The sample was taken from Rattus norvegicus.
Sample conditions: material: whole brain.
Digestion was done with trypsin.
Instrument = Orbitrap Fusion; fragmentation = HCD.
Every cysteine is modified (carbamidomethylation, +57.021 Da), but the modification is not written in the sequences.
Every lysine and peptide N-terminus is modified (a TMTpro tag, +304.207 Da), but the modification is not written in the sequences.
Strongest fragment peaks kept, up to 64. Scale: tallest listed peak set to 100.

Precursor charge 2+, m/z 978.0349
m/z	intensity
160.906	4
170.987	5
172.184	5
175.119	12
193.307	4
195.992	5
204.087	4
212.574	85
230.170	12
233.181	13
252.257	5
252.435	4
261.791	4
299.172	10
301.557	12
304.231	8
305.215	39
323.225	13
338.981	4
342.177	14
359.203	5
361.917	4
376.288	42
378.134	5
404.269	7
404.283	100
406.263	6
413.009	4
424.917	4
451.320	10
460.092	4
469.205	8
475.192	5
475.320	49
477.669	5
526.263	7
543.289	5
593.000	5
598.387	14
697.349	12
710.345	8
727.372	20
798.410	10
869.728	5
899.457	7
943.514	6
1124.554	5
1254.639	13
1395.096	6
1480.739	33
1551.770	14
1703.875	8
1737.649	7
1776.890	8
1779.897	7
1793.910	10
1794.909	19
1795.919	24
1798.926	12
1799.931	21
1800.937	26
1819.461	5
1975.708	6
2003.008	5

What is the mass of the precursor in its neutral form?
Result 1954.055 Da; calc: (m/z − 1.00728) × 2.

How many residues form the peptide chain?
It contains 16 residues.

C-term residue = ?
The residue is arginine (R).

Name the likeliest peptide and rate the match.
VAPENQLTAPSPSPSR
ID confidence: 99%

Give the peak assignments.
175.119	y1+
359.203	y3+
543.289	y5+
727.372	y7+
798.410	y8+
899.457	y9+
1254.639	y12+
1480.739	y14+
1551.770	y15+
404.283	b1+
475.320	b2+
943.514	b6+
342.177	y3-NH3+
526.263	y5-NH3+
710.345	y7-NH3+
376.288	a1+
469.205	internal-PENQ
305.215	cleaved tag

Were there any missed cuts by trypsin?
No missed sites.

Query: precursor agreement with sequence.
The calculated m/z is 978.0295, so the error is +5.5 ppm.

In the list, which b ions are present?
b1, b2 and b6.

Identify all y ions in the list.
y1, y3, y5, y7, y8, y9, y12, y14 and y15.